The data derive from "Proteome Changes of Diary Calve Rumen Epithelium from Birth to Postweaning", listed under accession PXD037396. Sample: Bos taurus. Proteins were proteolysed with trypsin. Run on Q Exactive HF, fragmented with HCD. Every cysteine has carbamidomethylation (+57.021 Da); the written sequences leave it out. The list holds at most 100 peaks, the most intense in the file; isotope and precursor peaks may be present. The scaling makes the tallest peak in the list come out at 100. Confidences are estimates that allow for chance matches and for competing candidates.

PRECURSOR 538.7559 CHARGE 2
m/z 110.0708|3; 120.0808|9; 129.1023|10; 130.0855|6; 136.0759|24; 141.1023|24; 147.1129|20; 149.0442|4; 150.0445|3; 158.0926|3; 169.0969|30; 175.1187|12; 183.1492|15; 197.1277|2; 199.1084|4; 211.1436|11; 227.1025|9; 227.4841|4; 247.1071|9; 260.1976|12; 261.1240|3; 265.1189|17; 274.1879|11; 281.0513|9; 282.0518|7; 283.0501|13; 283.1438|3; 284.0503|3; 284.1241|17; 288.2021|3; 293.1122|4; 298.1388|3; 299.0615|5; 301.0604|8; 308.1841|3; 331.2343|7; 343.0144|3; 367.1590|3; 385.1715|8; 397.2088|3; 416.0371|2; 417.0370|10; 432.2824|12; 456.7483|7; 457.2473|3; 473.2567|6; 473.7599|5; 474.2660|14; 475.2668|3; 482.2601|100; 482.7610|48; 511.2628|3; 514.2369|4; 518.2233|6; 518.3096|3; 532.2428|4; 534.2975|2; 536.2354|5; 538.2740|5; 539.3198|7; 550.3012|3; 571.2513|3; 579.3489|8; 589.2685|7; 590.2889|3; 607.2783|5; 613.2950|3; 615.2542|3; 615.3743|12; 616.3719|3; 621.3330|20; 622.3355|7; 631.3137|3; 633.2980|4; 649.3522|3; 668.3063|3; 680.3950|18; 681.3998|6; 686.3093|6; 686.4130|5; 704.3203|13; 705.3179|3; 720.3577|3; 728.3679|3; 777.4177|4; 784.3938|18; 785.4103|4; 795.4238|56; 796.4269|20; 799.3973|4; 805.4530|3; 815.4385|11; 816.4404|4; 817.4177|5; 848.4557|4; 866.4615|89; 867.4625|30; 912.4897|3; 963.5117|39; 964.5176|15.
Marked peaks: 120.0808 F immonium, 136.0759 Y immonium, 158.0926 y1-NH3, 175.1187 y1, 265.1189 a2, 274.1879 y2, 293.1122 b2, 474.2660 y4, 475.2668 y4 13C, 621.3330 y5, 622.3355 y5 13C, 784.3938 y6
Proposed peptide: EYYFAEVR [probable]
Formula: C51H69N11O15
Monoisotopic mass: 1075.4975 Da
Mass error: -0.2 ppm
Explained intensity: 14%
Bonds covered: 5 of 7
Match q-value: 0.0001
Protein match: Serpin family D member 1 (SERPIND1, F6R4P6)
Observed mass: 1075.497 Da
Residues the ladder does not order: E1-Y2, A5-E6
Probable second peptide in the scan: IPADTFTALK/2 at m/z 538.80, with 147.1129 y1, 211.1436 b2, 260.1976 y2, 331.2343 y3, 397.2088 b4, 432.2824 y4, 579.3489 y5, 680.3950 y6, 795.4238 y7, 866.4615 y8, 963.5117 y9